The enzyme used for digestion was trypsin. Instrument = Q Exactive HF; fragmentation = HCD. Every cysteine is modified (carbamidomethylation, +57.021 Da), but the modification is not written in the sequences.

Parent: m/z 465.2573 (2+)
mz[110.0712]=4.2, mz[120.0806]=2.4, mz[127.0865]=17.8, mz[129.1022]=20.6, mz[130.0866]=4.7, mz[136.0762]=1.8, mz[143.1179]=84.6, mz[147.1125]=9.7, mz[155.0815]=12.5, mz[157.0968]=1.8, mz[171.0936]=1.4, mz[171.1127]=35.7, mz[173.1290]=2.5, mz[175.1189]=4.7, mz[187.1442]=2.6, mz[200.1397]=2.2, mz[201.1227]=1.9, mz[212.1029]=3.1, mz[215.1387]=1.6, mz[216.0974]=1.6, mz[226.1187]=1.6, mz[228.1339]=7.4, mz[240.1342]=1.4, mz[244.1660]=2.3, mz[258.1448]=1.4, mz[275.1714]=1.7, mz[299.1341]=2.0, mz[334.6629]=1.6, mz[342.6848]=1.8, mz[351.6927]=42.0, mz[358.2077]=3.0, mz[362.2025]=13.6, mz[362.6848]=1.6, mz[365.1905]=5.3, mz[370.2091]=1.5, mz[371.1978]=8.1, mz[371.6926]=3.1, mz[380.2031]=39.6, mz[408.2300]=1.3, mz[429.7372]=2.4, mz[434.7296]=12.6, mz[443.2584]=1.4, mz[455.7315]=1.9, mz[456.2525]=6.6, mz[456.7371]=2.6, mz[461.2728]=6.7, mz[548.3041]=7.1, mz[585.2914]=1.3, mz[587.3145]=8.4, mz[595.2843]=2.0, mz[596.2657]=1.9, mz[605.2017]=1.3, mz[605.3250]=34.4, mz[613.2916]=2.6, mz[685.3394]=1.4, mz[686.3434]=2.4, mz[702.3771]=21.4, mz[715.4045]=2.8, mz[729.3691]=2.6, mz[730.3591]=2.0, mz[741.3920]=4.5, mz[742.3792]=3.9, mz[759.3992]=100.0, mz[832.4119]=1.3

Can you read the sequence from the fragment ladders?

For the precursor at m/z 465.2573 in charge state 2+, the neutral mass is 928.500 Da.

y series, reading in from the C-terminus, initial value water plus a proton (19.018):
y1 147.1125: +128.0947 = K
y2 275.1714: +128.0589 = Q
y3 362.2025: +87.0311 = S
y4 461.2728: +99.0703 = V
y5 548.3041: +87.0313 = S
y6 605.3250: +57.0209 = G
y7 702.3771: +97.0521 = P
y8 759.3992: +57.0221 = G
Interval from the last y ion to the full peptide (MH+): 170.11 = a gap that may be A + V, or G + L/I (this step gives no order)

Start at 1.007 (a proton) and follow the b series from the N-terminus:
b2 171.1127: +170.1054 = a gap that may be A + V, or G + L/I (this step gives no order)
b3 228.1339: +57.0212 = G

Putting the steps together: {170.1054}GPGSVSQK. This is not a full sequence.

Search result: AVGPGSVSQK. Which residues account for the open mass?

Gap 170.1054 -> AV (170.106)
Whole peptide: calculated 928.498 Da, measured 928.500.

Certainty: 99%
What each peak is:
ion	m/z
y1	147.1125
y2	275.1714
y3	362.2025
y4	461.2728
y5	548.3041
y6	605.3250
y7	702.3771
y7(2+)	351.6927
y8	759.3992
y8(2+)	380.2031
y9(2+)	429.7372
b2	171.1127
b3	228.1339
y1-H2O	129.1022
y1-NH3	130.0866
y2-NH3	258.1448
y4-H2O	443.2584
y6-H2O	587.3145
y7-H2O(2+)	342.6848
y8-H2O	741.3920
y8-NH3	742.3792
y8-H2O(2+)	371.1978
y8-NH3(2+)	371.6926
a2	143.1179
a3	200.1397
precursor-H2O(2+)	456.2525
GP-CO internal	127.0865
GP internal	155.0815
VG internal	157.0968
GPG internal	212.1029
SQ internal	216.0974
GPGS internal	299.1341